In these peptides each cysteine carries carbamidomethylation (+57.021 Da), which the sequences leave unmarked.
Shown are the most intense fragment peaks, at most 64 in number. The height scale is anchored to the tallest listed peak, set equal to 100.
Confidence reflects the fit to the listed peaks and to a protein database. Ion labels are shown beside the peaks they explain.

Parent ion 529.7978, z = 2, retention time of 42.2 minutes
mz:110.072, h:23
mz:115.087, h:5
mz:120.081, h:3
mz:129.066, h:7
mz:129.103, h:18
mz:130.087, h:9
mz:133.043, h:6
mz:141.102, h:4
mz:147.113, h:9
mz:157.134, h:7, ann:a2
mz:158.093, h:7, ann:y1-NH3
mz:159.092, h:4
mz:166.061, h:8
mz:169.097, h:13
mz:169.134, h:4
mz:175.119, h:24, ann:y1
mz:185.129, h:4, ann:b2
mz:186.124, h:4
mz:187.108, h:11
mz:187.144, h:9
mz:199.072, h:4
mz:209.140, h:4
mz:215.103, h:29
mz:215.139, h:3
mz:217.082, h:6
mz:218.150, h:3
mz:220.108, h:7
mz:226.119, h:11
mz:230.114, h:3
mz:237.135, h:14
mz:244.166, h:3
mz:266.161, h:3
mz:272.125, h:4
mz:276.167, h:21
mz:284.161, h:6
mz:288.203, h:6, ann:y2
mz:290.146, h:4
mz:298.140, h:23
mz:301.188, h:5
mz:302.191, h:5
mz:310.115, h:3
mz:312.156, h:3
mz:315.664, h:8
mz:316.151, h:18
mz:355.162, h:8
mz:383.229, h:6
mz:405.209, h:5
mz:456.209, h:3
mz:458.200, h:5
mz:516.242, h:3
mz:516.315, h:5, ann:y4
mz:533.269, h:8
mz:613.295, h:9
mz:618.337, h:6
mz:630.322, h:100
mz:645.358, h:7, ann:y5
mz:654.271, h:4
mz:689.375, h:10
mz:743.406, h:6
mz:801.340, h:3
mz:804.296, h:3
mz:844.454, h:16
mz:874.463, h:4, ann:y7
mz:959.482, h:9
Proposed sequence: LATQEVELR
Confidence in the match: 0.90
Modified residues: none | Formula: C45H79N13O16 | Error: +4.0 ppm | Share of listed intensity explained: 11% | Backbone bonds with an ion: 5 of 8 | Order not shown by the fragments: L1-A2, T3-Q4, V6-E7

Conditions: Source organism: Mus musculus. Digestion of the proteins employed trypsin. Fragment spectra were generated by HCD and measured on Q Exactive HF.